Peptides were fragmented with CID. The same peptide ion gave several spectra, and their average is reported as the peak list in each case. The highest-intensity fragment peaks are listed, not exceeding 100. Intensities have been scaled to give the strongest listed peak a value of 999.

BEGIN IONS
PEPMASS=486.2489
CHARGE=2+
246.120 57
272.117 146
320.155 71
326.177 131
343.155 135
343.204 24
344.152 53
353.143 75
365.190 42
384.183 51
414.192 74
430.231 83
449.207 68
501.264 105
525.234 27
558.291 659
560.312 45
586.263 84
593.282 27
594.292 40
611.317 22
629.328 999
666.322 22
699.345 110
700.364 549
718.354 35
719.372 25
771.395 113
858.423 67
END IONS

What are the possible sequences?
(ac)-ASAAAGASPAR, almost certain

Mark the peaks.
b3 (272.117) | y3-17 (326.177) | b4 (343.155) | y3 (343.204) | b5 (414.192) | y4 (430.231) | y5 (501.264) | y6 (558.291) | y7-18 (611.317) | y7 (629.328) | y8 (700.364) | y9 (771.395) | y10 (858.423)

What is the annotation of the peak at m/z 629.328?
The peak at m/z 629.328 belongs to y7, i.e. the last 7 residues (AGASPAR), charge 1+.

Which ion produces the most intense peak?
The ion y7 accounts for m/z 629.328: the last 7 residues (AGASPAR), charge 1+.